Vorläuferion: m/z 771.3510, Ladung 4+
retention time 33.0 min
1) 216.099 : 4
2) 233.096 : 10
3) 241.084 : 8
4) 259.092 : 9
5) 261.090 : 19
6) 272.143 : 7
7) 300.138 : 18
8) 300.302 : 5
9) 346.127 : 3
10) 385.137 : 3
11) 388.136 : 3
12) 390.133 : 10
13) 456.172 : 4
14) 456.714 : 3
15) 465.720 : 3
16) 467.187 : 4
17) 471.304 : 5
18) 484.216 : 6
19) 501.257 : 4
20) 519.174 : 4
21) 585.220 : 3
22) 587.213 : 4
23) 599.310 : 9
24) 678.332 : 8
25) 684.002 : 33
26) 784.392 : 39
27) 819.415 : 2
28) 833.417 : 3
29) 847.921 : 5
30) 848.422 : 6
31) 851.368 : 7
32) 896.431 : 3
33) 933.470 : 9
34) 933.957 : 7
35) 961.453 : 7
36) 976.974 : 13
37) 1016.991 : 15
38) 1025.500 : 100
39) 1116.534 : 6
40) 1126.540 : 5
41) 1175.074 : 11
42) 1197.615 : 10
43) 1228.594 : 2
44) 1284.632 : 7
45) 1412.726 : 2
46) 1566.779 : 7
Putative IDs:
* MEEESGAPCVPSGNGAPGPKGEERPTQNEK, probability 0.90
Formula: C125H200N38O49S2; Error: -0.6 ppm; Share of listed intensity explained: 68%; Backbone bonds with an ion: 13 of 29; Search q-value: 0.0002; From protein: Heterogeneous nuclear ribonucleoprotein M (Hnrnpm, Q9D0E1); Protein positions: 18-47; Protein's organism: Mus musculus; Neutral mass: 3081.375 Da
Annotation:
1) 216.099 : 4 "int(SGA)"
2) 233.096 : 10 "a2+"
3) 241.084 : 8 "int(EE-H2O)"
4) 259.092 : 9 "int(EE)"
5) 261.090 : 19 "b2+"
6) 272.143 : 7 "?"
7) 300.138 : 18 "int(PCV)"
8) 300.302 : 5 "?"
9) 346.127 : 3 "int(EES)"
10) 385.137 : 3 "?"
11) 388.136 : 3 "int(EEE)"
12) 390.133 : 10 "b3+"
13) 456.172 : 4 "?"
14) 456.714 : 3 "?"
15) 465.720 : 3 "?"
16) 467.187 : 4 "?"
17) 471.304 : 5 "?"
18) 484.216 : 6 "int(PSGNGA)"
19) 501.257 : 4 "y8++"
20) 519.174 : 4 "b4+"
21) 585.220 : 3 "?"
22) 587.213 : 4 "?"
23) 599.310 : 9 "?"
24) 678.332 : 8 "?"
25) 684.002 : 33 "y20+++"
26) 784.392 : 39 "?"
27) 819.415 : 2 "y15++"
28) 833.417 : 3 "?"
29) 847.921 : 5 "y16++"
30) 848.422 : 6 "y16++ 13C"
31) 851.368 : 7 "?"
32) 896.431 : 3 "y17-NH3++"
33) 933.470 : 9 "y18++"
34) 933.957 : 7 "?"
35) 961.453 : 7 "?"
36) 976.974 : 13 "y19++"
37) 1016.991 : 15 "y20-NH3++"
38) 1025.500 : 100 "y20++"
39) 1116.534 : 6 "?"
40) 1126.540 : 5 "y22++"
41) 1175.074 : 11 "y23++"
42) 1197.615 : 10 "?"
43) 1228.594 : 2 "?"
44) 1284.632 : 7 "?"
45) 1412.726 : 2 "y12+"
46) 1566.779 : 7 "y14+"

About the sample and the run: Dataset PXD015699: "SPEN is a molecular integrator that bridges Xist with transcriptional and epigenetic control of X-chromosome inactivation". The biological source of the sample is Mus musculus. The proteins underwent trypsin digestion. Mass spectrometer Q Exactive HF-X, fragmentation HCD.